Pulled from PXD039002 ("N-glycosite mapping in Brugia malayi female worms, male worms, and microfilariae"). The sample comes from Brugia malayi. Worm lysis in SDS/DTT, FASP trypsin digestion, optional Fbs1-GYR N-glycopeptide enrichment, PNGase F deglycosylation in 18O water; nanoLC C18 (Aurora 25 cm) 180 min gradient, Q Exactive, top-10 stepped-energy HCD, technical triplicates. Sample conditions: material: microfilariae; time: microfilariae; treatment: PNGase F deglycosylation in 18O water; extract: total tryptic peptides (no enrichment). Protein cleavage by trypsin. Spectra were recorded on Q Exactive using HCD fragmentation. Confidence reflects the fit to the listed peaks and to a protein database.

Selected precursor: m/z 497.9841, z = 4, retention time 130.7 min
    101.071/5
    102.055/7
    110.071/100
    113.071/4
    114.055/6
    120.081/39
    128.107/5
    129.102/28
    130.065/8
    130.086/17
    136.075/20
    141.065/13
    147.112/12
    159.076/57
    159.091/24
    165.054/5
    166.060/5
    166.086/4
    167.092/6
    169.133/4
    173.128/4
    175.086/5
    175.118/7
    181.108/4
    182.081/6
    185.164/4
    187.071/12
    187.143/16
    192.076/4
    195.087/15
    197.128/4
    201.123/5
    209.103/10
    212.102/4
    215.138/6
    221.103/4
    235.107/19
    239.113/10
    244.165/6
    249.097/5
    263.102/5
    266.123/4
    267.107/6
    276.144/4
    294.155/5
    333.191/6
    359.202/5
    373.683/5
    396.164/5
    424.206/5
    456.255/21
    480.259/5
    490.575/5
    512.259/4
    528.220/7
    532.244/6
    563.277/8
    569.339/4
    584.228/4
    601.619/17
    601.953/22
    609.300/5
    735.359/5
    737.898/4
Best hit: DADFAHGVISETHEFWK
Assignment confidence: 0.99
Also possible: n/a
Chemical formula: C91H125N23O28; Share of listed intensity explained: 71%; Bond coverage: 10 of 16; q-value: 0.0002; Protein's organism: Brugia malayi; Neutral mass: 1987.907 Da; Residues the ladder does not order: D1-A2, F4-A5, H6-I9, S10-E11
Peak identities:
immonium E 102.055
immonium H 110.071
immonium F 120.081
y(1)-H2O 129.102
y(1)-NH3 130.086
y(1) 147.112
a(2) 159.076
immonium W 159.091
int(HG-CO) 167.092
int(IS-CO) 173.128
int(AH-CO) 181.108
b(2) 187.071
int(HG) 195.087
int(IS) 201.123
int(AH) 209.103
int(TH-H2O) 221.103
int(DF-CO) 235.107
int(TH) 239.113
int(HE-H2O) 249.097
int(DF) 263.102
int(AHG) 266.123
int(HE) 267.107
int(HGV) 294.155
y(2) 333.191
y(5)²⁺ 373.683
y(6)²⁺ 424.206
y(3) 480.259
y(12)³⁺ 490.575
y(8)²⁺ 532.244
y(14)³⁺ 563.277
y(15)³⁺ 601.619
y(15)³⁺ M+1 601.953
y(4) 609.300
y(12)²⁺ 735.359